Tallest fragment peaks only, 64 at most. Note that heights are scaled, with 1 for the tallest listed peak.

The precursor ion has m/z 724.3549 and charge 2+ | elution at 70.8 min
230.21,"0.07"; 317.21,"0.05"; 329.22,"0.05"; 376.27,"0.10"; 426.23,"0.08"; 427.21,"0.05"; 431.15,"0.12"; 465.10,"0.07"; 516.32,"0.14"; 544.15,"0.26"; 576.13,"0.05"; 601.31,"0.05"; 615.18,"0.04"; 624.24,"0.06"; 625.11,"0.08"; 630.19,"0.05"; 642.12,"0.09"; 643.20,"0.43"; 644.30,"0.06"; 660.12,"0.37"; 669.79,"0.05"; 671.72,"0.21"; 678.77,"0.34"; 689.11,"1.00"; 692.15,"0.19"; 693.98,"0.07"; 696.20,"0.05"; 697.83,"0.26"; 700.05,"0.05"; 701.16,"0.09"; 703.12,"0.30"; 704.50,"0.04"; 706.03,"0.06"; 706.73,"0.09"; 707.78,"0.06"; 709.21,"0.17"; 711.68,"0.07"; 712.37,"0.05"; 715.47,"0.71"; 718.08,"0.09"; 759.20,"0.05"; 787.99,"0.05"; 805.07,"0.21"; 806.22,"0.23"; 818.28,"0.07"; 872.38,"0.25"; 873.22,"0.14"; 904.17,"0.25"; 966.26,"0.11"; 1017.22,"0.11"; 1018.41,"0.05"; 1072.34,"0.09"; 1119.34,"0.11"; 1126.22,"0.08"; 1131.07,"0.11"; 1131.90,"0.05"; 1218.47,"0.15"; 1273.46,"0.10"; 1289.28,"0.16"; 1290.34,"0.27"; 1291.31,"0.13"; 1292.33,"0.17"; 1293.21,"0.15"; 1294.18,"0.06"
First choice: (tmt)-SNIVYC(cam)C(cam)FR (confidence 0.99)
Elemental formula: C60[13C]4H99N16[15N]O17S2
Calculated monoisotopic mass: 1446.6951 Da
Precursor mass error: +0.1 ppm
Intensity explained: 32%
Backbone bonds with an ion: 8 of 8
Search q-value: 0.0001
Organism: Mus musculus
Peak assignments: 642.12 y4, 805.07 y5, 904.17 y6, 1017.22 y7, 317.21 b1, 431.15 b2, 544.15 b3, 643.20 b4, 806.22 b5, 966.26 b6, 1126.22 b7, 1273.46 b8, 465.10 y3-NH3, 615.18 a4, 715.47 p-H2O++, 644.30 b4 M+1, 1018.41 y7 M+1

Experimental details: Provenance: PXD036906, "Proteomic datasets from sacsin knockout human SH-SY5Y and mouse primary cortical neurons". Biological source: Mus musculus. Protein cleavage by trypsin. Note that fragmentation was by CID. Fragment m/z values are accurate only to about 0.5.